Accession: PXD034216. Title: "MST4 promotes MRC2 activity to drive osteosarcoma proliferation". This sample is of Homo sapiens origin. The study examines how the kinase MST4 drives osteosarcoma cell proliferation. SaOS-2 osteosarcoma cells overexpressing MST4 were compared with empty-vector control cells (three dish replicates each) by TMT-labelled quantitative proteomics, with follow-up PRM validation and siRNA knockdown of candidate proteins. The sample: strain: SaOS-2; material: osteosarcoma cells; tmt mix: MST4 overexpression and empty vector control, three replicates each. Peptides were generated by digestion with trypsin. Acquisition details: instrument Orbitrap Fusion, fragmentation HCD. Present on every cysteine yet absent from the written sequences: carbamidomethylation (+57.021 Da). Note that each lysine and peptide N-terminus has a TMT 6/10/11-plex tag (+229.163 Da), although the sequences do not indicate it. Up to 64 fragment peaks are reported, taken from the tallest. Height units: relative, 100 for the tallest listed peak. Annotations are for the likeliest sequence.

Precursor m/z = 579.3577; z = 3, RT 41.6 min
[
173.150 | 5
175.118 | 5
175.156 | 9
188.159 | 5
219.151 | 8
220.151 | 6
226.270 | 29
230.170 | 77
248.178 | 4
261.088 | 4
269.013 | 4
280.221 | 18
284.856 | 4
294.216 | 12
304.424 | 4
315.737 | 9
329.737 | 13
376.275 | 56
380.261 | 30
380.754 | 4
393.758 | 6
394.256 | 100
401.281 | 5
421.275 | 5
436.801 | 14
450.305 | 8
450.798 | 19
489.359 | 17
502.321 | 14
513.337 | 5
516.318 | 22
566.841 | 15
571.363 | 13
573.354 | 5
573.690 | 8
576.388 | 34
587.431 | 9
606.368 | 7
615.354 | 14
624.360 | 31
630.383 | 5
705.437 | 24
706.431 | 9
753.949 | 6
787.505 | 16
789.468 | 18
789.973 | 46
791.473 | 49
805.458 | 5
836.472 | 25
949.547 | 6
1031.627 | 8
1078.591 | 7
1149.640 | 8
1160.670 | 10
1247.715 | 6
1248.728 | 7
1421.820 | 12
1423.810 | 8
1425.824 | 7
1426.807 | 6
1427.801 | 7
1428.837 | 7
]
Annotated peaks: {"whole tag": 230.170, "internal ME": 261.088, "b1++": 294.216, "b2++": 329.737, "y1+": 376.275, "b3++": 394.256, "b4++": 450.798, "y2+": 489.359, "b5++": 516.318, "prec-H2O+++": 573.354, "prec-H2O+++ iso1": 573.690, "y3+": 576.388, "b1+": 587.431, "b7-H2O++": 615.354, "b7++": 624.360, "y4+": 705.437, "b3+": 787.505, "y5+": 836.472, "y6+": 949.547, "b5+": 1031.627, "y7+": 1078.591, "y8+": 1149.640, "b6+": 1160.670, "b7+": 1247.715, "b7+ iso1": 1248.728}
Match: KAEIMESIK, 99%
Modified residues: only the fixed ones
Precursor error: -0.6 ppm
Intensity explained: 56%
Cleavages seen: 8 of 8
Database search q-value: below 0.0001
Source protein: Structural maintenance of chromosomes protein 1A (SMC1A, Q14683)
Residues: 500-508
Species: Homo sapiens
Precursor neutral mass: 1735.051 Da
Order not shown by the fragments: none